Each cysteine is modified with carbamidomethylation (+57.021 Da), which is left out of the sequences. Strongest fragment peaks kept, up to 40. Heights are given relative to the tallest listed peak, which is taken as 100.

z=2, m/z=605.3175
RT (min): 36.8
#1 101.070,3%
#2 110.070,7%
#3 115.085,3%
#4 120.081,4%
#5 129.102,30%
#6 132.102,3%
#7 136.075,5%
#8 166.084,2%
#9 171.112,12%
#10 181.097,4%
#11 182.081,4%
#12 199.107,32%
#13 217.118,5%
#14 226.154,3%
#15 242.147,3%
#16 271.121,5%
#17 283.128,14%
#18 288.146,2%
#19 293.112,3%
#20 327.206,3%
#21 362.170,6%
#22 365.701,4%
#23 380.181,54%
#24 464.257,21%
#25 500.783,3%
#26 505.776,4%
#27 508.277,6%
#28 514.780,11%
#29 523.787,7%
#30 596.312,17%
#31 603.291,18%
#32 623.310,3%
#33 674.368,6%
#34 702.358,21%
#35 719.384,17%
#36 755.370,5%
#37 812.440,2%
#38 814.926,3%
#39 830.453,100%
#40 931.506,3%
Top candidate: MRVSEVKPTY, 0.99
Molecular formula: C53H88N14O16S
Theoretical neutral mass: 1208.6223 Da
Precursor neutral mass: 1208.620 Da
Order not shown by the fragments: M1-R2, V3-E5
Matched peaks: b7 at 830.453, y3 at 380.181, int PT at 199.107, b8²⁺ at 464.257, b6 at 702.358, b5 at 603.291, precursor-H2O²⁺ at 596.312, y2 at 283.128, int PT-CO at 171.112, b9²⁺ at 514.780, y3-H2O at 362.170, a6 at 674.368, y4 at 508.277, b2-NH3 at 271.121, immonium Y at 136.075, b9-H2O²⁺ at 505.776, int PT-H2O at 181.097, y1 at 182.081, int KP at 226.154, b2 at 288.146, b7-H2O at 812.440

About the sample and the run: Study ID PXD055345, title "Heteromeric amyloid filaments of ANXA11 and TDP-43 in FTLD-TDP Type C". Sample: Homo sapiens. Sample details: material: prefrontal cortex, sarkosyl-insoluble filament extract; clinical group: FTLD-TDP type C; extract: sarkosyl-insoluble, chymotrypsin digest; fraction: 3. The proteins had been digested by chymotrypsin. Which instrument and fragmentation? Q Exactive Plus and HCD.